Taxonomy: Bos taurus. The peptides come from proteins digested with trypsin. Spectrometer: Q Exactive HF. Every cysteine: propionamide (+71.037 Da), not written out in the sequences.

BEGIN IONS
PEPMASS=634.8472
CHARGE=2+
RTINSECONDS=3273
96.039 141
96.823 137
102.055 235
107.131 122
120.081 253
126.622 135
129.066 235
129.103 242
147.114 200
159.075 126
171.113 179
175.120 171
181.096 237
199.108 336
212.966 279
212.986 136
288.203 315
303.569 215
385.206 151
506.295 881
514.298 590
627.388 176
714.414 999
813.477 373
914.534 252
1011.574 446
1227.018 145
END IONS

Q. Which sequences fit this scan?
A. AGEPTVSLPELR
Confidence: confident

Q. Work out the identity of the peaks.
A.
E immonium 102.055
b2 129.066
int(PT-CO) 171.113
y1 175.120
int(PT-H2O) 181.096
int(PT) 199.108
y2 288.203
int(PTVS) 385.206
y9++ 506.295
y4 514.298
y5 627.388
y6 714.414
y7 813.477
y8 914.534
y9 1011.574